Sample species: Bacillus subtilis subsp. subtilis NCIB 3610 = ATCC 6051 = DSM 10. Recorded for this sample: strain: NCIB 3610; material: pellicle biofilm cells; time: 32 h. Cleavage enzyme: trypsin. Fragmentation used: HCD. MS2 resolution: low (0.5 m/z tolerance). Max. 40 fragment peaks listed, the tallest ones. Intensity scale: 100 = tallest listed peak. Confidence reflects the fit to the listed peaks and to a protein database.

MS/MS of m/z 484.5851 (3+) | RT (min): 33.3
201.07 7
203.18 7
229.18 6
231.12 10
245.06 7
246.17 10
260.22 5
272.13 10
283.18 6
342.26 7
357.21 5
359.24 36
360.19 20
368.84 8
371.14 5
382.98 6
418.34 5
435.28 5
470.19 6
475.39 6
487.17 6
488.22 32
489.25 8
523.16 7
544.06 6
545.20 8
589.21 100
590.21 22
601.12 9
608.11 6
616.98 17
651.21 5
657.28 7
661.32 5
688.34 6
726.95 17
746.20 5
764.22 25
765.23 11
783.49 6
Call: LKDEDYVTELAR
P(correct): 0.99
Mods: none
Precursor mass error: +2.1 ppm
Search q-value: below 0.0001
Measured neutral mass: 1450.733 Da
Interpreted peaks:
| m/z | ion |
|---|---|
| 246.17 | y2 |
| 357.21 | b3 |
| 359.24 | y3 |
| 470.19 | y4-H2O |
| 488.22 | y4 |
| 489.25 | y4 iso1 |
| 589.21 | y5 |
| 590.21 | y5 iso1 |
| 601.12 | b5 |
| 688.34 | y6 |
| 764.22 | b6 |
| 765.23 | b6 iso1 |